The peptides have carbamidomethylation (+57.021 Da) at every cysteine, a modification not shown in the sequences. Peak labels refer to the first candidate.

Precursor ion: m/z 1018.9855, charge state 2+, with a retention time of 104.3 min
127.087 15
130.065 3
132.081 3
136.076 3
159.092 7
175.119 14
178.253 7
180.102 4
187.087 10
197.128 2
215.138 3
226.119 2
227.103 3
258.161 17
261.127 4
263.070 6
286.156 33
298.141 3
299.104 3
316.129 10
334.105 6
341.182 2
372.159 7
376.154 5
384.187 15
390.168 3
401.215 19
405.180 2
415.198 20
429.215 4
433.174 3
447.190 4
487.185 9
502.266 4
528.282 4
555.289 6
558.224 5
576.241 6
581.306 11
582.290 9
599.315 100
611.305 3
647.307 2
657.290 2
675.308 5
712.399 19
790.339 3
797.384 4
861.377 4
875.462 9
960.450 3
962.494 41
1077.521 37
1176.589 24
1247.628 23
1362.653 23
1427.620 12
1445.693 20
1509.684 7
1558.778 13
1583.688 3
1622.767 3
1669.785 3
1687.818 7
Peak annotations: Y immonium = 136.076, W immonium = 159.092, y1 = 175.119, internal-PE = 227.103, a2 = 258.161, internal-LM(ox) = 261.127, internal-M(ox)D = 263.070, b2 = 286.156, internal-WE = 316.129, internal-M(ox)DA = 334.105, internal-ELM(ox)-H2O = 372.159, internal-LM(ox)D = 376.154, y3-NH3 = 384.187, internal-ELM(ox) = 390.168, y3 = 401.215, b3 = 415.198, internal-WEL = 429.215, internal-M(ox)DAV = 433.174, internal-LM(ox)DA = 447.190, y4 = 502.266, b4 = 528.282, y5-H2O = 581.306, y5-NH3 = 582.290, y5 = 599.315, y6 = 712.399, b6 = 790.339, b7-CH4SO = 797.384, b7 = 861.377, y7 = 875.462, b8 = 960.450, y8 = 962.494, y9 = 1077.521, y10 = 1176.589, y11 = 1247.628, y12 = 1362.653, y13-CH4SO = 1445.693, y13 = 1509.684, y14-CH4SO = 1558.778, y14 = 1622.767, y15-CH4SO = 1687.818
Peptide call: VWELM(ox)DAVDSYIPTPER, 0.99
Modified residues: oxidation on M5 | Chemical formula: C91H137N21O30S | Monoisotopic mass: 2035.9561 Da | Mass error: +0.2 ppm | Cleavages seen: 14 of 16 | Protein match: Elongation factor Tu (tuf, Q2RFP5) | Location: 194-210 | Measured neutral mass: 2035.956 Da | Order taken from the database: V1-W2, P15-E16

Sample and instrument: The biological material was derived from Moorella thermoacetica ATCC 39073. Sample details: strain: ATCC 39073. The protein sample was treated with trypsin for digestion. MS instrument: Orbitrap Fusion Lumos | fragmentation: HCD.